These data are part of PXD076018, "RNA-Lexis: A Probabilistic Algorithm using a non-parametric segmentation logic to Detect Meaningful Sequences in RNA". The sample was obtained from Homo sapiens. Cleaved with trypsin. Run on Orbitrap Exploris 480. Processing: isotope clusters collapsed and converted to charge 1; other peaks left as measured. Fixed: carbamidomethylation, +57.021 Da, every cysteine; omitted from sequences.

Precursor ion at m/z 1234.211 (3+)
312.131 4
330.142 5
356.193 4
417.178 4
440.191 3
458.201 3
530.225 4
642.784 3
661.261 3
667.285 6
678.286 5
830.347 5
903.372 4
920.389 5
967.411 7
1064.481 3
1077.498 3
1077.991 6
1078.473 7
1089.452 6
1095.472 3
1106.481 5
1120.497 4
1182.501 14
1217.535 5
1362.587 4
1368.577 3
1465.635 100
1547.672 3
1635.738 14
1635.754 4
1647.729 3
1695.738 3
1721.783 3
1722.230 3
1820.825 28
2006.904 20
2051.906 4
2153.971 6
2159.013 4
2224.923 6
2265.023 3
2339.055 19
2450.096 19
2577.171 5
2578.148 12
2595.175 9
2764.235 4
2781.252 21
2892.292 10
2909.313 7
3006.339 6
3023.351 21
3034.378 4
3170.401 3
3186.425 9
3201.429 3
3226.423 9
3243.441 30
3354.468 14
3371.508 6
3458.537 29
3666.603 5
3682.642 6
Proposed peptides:
1. NQSQGYNQWQQGQFWGQK[Acetyl]PWSQHYHQGYY - 90%
Formula: C170H218N48O48
Calculated monoisotopic mass: 3699.6093 Da
Intensity explained: 87%
Species: Homo sapiens
Precursor neutral mass: 3699.611 Da
Peaks accounted for: 530.225 -> y4 | 667.285 -> y5 | 830.347 -> y6 | 967.411 -> y7 | 1095.472 -> y8 | 1182.501 -> y9 | 1368.577 -> y10 | 1465.635 -> y11 | 1635.738 -> y12 | 1820.825 -> y14 | 2006.904 -> y15 | 2153.971 -> y16 | 1077.498 -> y16++ | 2339.055 -> y18 | 2595.175 -> y20 | 2781.252 -> y21 | 2909.313 -> y22 | 3023.351 -> y23 | 3186.425 -> y24 | 3243.441 -> y25 | 3371.508 -> y26 | 3458.537 -> y27 | 330.142 -> b3 | 458.201 -> b4 | 678.286 -> b6 | 920.389 -> b8 | 1362.587 -> b11 | 1547.672 -> b13 | 3034.378 -> b24 | 2265.023 -> y17-NH3 | 2450.096 -> y19-NH3 | 2577.171 -> y20-H2O | 2578.148 -> y20-NH3 | 2764.235 -> y21-NH3 | 2892.292 -> y22-NH3 | 3006.339 -> y23-NH3 | 3226.423 -> y25-NH3 | 3354.468 -> y26-NH3 | 312.131 -> b3-H2O | 440.191 -> b4-H2O | 661.261 -> b6-NH3 | 903.372 -> b8-NH3 | 1089.452 -> b9-NH3 | 356.193 -> GQK[Acetyl] internal | 1077.991 -> y16++ 13C